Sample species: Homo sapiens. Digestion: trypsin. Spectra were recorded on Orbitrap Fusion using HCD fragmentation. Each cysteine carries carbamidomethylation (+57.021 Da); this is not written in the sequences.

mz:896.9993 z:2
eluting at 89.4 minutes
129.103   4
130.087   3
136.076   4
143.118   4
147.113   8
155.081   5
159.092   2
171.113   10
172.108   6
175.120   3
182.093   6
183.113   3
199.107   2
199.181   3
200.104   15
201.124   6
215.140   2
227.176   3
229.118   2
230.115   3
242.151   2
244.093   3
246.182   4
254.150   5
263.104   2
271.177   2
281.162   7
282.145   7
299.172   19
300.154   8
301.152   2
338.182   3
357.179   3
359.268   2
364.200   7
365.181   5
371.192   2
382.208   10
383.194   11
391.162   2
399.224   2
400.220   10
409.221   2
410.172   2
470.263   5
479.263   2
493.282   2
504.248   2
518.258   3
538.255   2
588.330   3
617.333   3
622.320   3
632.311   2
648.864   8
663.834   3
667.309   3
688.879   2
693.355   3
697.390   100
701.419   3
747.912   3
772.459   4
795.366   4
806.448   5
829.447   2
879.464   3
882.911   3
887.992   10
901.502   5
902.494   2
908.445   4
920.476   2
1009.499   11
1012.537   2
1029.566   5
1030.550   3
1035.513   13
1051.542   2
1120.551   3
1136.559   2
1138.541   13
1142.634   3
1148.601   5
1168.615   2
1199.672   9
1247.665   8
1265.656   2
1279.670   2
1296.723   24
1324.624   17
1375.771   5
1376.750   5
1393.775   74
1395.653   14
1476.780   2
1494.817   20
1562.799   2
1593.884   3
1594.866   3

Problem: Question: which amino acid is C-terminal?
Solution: That is lysine (K).

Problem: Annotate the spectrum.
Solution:
y1-H2O: 129.103
y1-NH3: 130.087
y1: 147.113
int(PG): 155.081
a2: 172.108
b2-H2O: 182.093
int(VT-H2O): 183.113
int(TP): 199.107
b2: 200.104
int(VT): 201.124
int(DL): 229.118
int(LQ): 242.151
y2: 246.182
a3: 271.177
b3-H2O: 281.162
b3-NH3: 282.145
b3: 299.172
y3: 359.268
int(LQE): 371.192
b4-H2O: 382.208
b4-NH3: 383.194
b4: 400.220
b5-H2O: 479.263
int(PPGLQ): 493.282
y5: 588.330
int(PPGLQE): 622.320
y12²⁺: 648.864
y13-NH3²⁺: 688.879
y13²⁺: 697.390
y6: 701.419
y14²⁺: 747.912
y7: 772.459
precursor-H2O²⁺: 887.992
y8: 901.502
y9-NH3: 1012.537
y9: 1029.566
y10: 1142.634
y11: 1199.672
y12: 1296.723
y13-H2O: 1375.771
y13-NH3: 1376.750
y13: 1393.775
y14: 1494.817
y15: 1593.884

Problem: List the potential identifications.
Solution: QAVTPPGLQEAINDLVK, almost certain, 99%
Looks chimeric with: AVEVAWETLQEEFSR (2+), giving b2 171.113, y1 175.120, b3 300.154, b4 399.224, y3 409.221, b5 470.263, y5 667.309, y6 795.366, y7 908.445, y8 1009.499, y9 1138.541, y10 1324.624, y11 1395.653